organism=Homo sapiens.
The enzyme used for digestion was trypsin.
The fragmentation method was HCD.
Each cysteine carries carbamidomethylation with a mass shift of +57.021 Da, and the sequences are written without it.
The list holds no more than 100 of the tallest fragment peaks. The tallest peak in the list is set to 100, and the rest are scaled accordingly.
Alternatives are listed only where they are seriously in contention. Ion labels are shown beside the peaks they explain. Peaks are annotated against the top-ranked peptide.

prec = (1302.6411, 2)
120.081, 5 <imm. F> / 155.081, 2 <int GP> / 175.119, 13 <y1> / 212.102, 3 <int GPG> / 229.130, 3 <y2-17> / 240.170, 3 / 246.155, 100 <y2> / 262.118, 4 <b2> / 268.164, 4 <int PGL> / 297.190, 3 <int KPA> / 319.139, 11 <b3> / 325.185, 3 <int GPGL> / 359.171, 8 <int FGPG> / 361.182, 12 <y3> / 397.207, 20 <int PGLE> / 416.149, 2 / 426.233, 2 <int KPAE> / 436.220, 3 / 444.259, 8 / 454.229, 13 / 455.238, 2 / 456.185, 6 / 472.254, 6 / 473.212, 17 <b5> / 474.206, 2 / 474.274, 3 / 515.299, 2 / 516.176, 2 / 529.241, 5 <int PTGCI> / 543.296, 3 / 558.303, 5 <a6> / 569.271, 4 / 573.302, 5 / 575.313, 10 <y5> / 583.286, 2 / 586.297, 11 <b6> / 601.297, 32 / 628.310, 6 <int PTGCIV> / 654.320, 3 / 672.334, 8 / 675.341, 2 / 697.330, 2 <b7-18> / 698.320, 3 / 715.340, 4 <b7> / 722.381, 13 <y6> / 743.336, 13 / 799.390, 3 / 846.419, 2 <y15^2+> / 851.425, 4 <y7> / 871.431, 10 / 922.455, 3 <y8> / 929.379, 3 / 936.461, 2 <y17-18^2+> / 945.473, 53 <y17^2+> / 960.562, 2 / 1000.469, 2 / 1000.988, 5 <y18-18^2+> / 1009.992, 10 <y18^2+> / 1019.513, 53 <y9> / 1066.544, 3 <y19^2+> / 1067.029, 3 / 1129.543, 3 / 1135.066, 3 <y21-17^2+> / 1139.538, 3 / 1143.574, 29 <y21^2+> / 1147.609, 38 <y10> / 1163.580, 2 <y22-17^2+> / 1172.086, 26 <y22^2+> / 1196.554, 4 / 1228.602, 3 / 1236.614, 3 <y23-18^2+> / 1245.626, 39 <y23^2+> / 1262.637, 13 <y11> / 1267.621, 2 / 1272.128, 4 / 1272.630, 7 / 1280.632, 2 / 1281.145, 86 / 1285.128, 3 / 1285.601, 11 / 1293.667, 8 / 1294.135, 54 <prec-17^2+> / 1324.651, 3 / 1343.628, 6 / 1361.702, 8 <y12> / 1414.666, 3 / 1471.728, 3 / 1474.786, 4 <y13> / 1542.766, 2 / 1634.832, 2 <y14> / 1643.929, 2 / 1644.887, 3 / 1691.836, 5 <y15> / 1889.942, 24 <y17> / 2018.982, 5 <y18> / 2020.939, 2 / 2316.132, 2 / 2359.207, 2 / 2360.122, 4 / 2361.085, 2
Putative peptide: [Carbamyl]-AFGPGLEPTGCIVDKPAEFTIDAR, confident
Mods: carbamylation on the N-terminus
Formula: C115H178N30O37S
Precursor error: -0.5 ppm
Share of listed intensity explained: 67%
Bond coverage: 20 of 23
Protein match: Filamin-C (FLNC, Q14315)
Protein positions: 672-695
Organism: Homo sapiens
Neutral mass: 2603.268 Da
Residues the ladder does not order: P4-G5, P8-T9, T20-I21